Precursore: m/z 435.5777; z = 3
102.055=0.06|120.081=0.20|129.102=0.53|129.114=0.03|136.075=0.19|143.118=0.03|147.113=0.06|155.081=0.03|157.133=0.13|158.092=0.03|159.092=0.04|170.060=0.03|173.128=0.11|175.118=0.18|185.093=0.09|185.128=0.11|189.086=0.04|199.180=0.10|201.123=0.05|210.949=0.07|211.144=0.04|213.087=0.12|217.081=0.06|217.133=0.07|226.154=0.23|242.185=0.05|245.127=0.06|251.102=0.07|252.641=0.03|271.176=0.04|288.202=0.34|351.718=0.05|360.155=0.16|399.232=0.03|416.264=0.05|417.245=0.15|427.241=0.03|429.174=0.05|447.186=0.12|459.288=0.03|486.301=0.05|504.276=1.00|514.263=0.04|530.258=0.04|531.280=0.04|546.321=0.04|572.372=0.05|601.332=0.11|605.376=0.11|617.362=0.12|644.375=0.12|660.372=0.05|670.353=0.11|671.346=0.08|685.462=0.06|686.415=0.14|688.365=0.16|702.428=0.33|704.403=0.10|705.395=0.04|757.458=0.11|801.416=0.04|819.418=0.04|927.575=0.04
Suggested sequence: KLPFDSLSELR 99%
Chemical formula: C59H97N15O18
Monoisotopic mass: 1303.7136 Da
Bond coverage: 8 of 10
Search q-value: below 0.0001
Precursor neutral mass: 1303.711 Da
Order not fixed by the main ion series: K1-L2, P3-F4
Marked peaks: {"175.118": "y1", "288.202": "y2", "417.245": "y3", "504.276": "y4", "252.641": "y4++", "617.362": "y5", "819.418": "y7", "242.185": "b2", "486.301": "b4", "601.332": "b5", "688.365": "b6", "158.092": "y1-NH3", "271.176": "y2-NH3", "399.232": "y3-H2O", "670.353": "b6-H2O", "660.372": "a6", "173.128": "int(SL-CO)", "189.086": "int(SE-CO)", "201.123": "int(SL)", "211.144": "int(LP)", "217.081": "int(SE)", "217.133": "int(PF-CO)", "245.127": "int(PF)", "360.155": "int(PFD)", "447.186": "int(PFDS)", "102.055": "E immonium", "120.081": "F immonium", "129.114": "R immonium"}

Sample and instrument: The peptides result from digestion with trypsin. Instrument and fragmentation method: Orbitrap Exploris 480, HCD.